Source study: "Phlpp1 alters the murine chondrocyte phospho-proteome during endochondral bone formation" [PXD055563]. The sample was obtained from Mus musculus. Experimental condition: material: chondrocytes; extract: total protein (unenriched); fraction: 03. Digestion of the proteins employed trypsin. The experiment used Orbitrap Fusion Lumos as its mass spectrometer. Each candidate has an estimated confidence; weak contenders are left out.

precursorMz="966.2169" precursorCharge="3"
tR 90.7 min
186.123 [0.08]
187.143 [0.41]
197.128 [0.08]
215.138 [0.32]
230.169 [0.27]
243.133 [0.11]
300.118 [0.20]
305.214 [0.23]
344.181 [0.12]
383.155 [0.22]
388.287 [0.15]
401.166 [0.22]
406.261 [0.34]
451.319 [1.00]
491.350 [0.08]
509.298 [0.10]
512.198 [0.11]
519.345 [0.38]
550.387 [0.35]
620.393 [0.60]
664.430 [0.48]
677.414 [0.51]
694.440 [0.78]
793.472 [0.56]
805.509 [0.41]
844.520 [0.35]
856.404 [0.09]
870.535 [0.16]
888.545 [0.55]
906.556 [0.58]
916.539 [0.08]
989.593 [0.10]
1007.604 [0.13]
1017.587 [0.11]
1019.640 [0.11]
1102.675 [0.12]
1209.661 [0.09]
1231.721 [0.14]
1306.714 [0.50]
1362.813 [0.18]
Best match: TLTGK(+304.21)TITLEVEPSDTIENVK(+304.21) (confident, 98%)
Formula: C115[13C]14H220N26[15N]4O43
Theoretical neutral mass: 2895.6302 Da
Precursor error: -0.4 ppm
Intensity explained: 60%
Neutral mass: 2895.629 Da
Stretches of unproven order: T1-L2, T3-K5, T8-E10, V11-E12, S14-D15, T16-I17
Peak labels: 187.143 [a2] | 197.128 [b2-18] | 215.138 [b2] | 243.133 [int(LE)] | 300.118 [int(PSD)] | 305.214 [intact tag] | 344.181 [int(TLE)] | 401.166 [int(PSDT)] | 451.319 [y1] | 550.387 [y2] | 664.430 [y3] | 793.472 [y4] | 805.509 [b5] | 888.545 [b6-18] | 906.556 [b6] | 989.593 [y6-18] | 1007.604 [y6] | 1019.640 [b7] | 1102.675 [b8-18] | 1209.661 [y8] | 1306.714 [y9] | 1362.813 [b10]